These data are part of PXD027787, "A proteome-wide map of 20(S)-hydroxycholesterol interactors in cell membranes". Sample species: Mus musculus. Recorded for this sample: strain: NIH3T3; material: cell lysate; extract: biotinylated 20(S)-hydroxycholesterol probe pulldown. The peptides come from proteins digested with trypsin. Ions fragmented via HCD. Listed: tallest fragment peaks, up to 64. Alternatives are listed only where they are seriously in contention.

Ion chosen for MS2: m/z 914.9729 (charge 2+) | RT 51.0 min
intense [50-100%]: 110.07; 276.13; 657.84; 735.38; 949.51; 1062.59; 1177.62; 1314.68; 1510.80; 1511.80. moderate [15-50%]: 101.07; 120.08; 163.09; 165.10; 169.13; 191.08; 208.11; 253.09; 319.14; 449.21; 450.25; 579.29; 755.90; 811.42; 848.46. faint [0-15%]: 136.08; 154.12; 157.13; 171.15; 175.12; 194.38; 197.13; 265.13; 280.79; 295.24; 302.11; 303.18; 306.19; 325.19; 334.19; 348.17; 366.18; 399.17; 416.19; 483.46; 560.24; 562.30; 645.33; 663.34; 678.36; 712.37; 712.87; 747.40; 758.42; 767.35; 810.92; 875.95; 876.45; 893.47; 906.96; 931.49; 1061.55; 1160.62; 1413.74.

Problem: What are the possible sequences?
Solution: [Carbamyl]-FQPVHDLTIGVEFGAR
Certainty: probable, 90%

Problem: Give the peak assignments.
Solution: {"y_11": 1177.62, "y_10": 1062.59, "y_12": 1314.68, "y_14 13C": 1511.80, "y_14": 1510.80, "y_7": 735.38, "y_9": 949.51, "y_12++": 657.84, "int(FGA)": 276.13, "imm. H": 110.07, "y_14++": 755.90, "imm. Q": 101.07, "b_2": 319.14, "imm. F": 120.08, "int(PVHD)": 449.21, "y_8": 848.46, "y_4": 450.25, "int(PV-CO)": 169.13, "b_1": 191.08, "int(HD)": 253.09, "a_1": 163.09, "y_15-NH3++": 811.42, "y_5": 579.29, "y_15-H2O++": 810.92, "int(PVHDL)": 562.30, "y_1": 175.12, "y_13": 1413.74, "int(PVH)": 334.19, "b_3": 416.19, "int(HDL)": 366.18, "b_3-NH3": 399.17, "int(QPV)": 325.19, "y_6": 678.36, "y_3": 303.18, "b_6": 767.35, "b_2-NH3": 302.11, "int(PV)": 197.13, "y_9-H2O": 931.49, "int(PVHDLT)": 663.34}

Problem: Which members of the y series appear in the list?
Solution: y1, y3, y4, y5, y6, y7, y8, y9, y10, y11, y12, y13 and y14.

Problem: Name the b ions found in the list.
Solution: b1, b2, b3 and b6.

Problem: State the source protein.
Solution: Ras-related protein Rab-2A (Rab2a, P53994), residues 31 to 46 (other genes whose proteins hold it: 1).